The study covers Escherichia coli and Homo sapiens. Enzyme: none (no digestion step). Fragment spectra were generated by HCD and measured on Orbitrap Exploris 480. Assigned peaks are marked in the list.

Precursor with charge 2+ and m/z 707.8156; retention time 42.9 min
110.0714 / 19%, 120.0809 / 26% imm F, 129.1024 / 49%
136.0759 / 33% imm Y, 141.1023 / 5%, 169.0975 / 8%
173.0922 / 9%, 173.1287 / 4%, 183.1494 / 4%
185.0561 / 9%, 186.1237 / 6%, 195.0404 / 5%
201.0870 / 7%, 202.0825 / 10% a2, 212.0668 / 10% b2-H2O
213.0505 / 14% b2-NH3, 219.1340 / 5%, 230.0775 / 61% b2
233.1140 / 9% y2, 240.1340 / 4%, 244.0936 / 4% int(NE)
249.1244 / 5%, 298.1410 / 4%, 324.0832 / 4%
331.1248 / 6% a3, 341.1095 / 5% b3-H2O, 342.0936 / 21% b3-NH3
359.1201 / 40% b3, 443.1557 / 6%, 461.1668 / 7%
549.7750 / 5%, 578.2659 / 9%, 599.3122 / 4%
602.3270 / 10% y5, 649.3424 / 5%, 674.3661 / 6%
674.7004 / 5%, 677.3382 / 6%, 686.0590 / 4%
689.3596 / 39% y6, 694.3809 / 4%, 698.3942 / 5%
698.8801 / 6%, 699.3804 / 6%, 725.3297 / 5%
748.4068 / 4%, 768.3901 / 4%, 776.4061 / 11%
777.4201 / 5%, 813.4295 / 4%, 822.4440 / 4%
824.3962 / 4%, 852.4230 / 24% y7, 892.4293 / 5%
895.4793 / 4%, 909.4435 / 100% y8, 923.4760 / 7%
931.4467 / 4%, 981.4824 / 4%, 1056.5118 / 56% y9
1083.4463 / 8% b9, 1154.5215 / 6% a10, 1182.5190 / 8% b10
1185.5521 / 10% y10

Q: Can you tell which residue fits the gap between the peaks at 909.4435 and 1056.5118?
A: Subtraction gives 147.0683, which matches the residue mass of phenylalanine (F) (147.0684).

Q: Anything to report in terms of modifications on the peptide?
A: No, there is none to report.

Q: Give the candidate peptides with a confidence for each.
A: DNEFGYSNRVVD (prob. 99%)

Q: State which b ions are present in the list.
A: b2, b3, b9 and b10.